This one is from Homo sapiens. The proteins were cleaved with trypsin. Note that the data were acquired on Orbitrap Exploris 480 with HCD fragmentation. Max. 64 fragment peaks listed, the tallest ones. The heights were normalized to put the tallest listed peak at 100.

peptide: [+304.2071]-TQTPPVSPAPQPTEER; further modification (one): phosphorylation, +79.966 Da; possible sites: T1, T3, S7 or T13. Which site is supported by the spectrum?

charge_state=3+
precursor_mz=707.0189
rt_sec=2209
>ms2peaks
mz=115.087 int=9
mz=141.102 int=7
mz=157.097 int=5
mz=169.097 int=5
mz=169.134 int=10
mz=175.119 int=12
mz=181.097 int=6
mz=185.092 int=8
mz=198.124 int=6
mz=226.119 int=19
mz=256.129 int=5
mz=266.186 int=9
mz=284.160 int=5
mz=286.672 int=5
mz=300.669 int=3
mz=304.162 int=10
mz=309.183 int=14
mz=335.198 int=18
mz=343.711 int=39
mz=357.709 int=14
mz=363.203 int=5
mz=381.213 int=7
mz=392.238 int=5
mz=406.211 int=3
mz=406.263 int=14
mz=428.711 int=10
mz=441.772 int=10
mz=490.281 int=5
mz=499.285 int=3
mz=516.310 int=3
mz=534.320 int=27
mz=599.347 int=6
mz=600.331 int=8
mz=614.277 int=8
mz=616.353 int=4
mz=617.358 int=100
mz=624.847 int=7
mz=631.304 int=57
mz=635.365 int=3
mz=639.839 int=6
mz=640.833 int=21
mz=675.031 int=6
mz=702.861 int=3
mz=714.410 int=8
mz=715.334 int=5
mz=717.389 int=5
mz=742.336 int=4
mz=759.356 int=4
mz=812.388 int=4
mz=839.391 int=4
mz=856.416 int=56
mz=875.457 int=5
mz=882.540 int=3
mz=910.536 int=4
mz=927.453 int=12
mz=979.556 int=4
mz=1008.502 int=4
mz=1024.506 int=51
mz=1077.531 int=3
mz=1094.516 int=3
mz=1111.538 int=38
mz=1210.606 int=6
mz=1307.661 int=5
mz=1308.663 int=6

Assigned site T3: [+304.2071]-TQT[+79.9663]PPVSPAPQPTEER. The observation of b1+ at 406.263 and b2+ at 534.320 is consistent with T3 and inconsistent with T1. The signal assigned to y10+ at 1111.538, y11+ at 1210.606 and y12+ at 1307.661 is compatible with T3 and not with S7. When tested against y5+ at 631.304, y7+ at 856.416 and y9+ at 1024.506, the placement at T3 holds and the placement at T13 does not.

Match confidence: very strong
Ion assignments:
141.102 → internal PA-CO
157.097 → internal SP-CO
169.097 → internal PA
175.119 → y1+
185.092 → internal SP
198.124 → internal PQ-CO
226.119 → internal PQ
256.129 → internal SPA
284.160 → internal PVS
304.162 → y2+
381.213 → internal PPVS
406.263 → b1+
428.711 → y7++
516.310 → b2-H2O+
534.320 → b2+
614.277 → y5-NH3+
617.358 → b3-H3PO4+
631.304 → y5+
702.861 → y13++
714.410 → b4-H3PO4+
715.334 → b3+
742.336 → y6-NH3+
759.356 → y6+
812.388 → b4+
839.391 → y7-NH3+
856.416 → y7+
910.536 → b6-H3PO4+
927.453 → y8+
1008.502 → b6+
1024.506 → y9+
1077.531 → b7-H2O+
1094.516 → y10-NH3+
1111.538 → y10+
1210.606 → y11+
1307.661 → y12+
1308.663 → y12+ isotope